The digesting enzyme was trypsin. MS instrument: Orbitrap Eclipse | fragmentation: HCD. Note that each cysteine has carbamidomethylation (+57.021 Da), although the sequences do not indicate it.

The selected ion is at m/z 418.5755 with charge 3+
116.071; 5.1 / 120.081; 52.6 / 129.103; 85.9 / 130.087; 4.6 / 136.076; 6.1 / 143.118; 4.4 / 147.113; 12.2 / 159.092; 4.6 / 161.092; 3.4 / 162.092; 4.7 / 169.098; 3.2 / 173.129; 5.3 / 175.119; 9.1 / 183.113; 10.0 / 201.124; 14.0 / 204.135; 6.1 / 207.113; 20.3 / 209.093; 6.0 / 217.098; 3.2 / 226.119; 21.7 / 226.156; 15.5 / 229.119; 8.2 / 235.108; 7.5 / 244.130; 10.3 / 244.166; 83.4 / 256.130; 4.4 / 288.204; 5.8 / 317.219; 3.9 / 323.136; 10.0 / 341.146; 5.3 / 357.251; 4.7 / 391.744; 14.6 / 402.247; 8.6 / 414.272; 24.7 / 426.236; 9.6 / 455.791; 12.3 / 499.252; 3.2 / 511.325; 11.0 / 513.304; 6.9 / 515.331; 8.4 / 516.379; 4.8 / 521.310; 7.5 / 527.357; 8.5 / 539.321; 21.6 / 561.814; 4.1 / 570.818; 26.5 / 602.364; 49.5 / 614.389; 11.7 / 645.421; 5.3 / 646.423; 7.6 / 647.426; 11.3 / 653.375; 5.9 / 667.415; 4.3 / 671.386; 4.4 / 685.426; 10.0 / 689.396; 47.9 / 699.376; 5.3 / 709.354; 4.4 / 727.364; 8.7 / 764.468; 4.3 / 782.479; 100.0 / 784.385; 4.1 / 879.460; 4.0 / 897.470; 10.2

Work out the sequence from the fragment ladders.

The neutral mass of the precursor (m/z 418.5755, 3+) is 1252.705 Da.

For the y series, read from the C-terminus and start from water plus a proton (19.018):
y1 147.113: +128.095 = K
y2 244.166: +97.053 = P
y3 357.251: +113.085 = L/I
y4 414.272: +57.021 = G
y5 527.357: +113.085 = L/I
y6 614.389: +87.032 = S
y7 685.426: +71.037 = A
y8 782.479: +97.053 = P
From the final y ion to the full peptide (MH+): 471.23 = an unresolved gap

Reading the b ions from the N-terminus, with a proton (1.007) as the start:
b2 229.119: +228.112 = a gap that fits D + L/I, or E + V, or M + P (order open)
b ion 727.364: +498.245 = an unresolved gap
b ion 897.470: +170.106 = a gap that fits A + V, or G + L/I (order open)
Difference between MH+ less water and the last b ion: 338.23 = an unresolved gap

The complement of y 782.479 lies 243.12 from b 229.119: a gap that fits D + K, or R + S (order open)

Combined: [228.112 Da][243.12 Da]PASLGLPK. These steps give only the mass of each gap. Leu and Ile weigh the same, so both are written L.

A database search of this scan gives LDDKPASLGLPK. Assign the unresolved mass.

LD weighs 228.111, for the gap of 228.112.
DK weighs 243.122, for the gap of 243.12.
Total: 1252.703 Da calculated, 1252.705 Da from the precursor.

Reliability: 0.99
Ion assignments: 129.103 -> y1-H2O, 130.087 -> y1-NH3, 147.113 -> y1, 169.098 -> int. PA, 201.124 -> a2, 226.156 -> y2-H2O, 229.119 -> b2, 244.130 -> int. DK, 244.166 -> y2, 256.130 -> int. PAS, 357.251 -> y3, 391.744 -> y8++, 414.272 -> y4, 426.236 -> int. PASLG, 455.791 -> y9++, 513.304 -> y10++, 527.357 -> y5, 539.321 -> int. PASLGL, 561.814 -> y11-H2O++, 570.818 -> y11++, 614.389 -> y6, 667.415 -> y7-H2O, 685.426 -> y7, 709.354 -> b7-H2O, 727.364 -> b7, 764.468 -> y8-H2O, 782.479 -> y8, 879.460 -> b9-H2O, 897.470 -> b9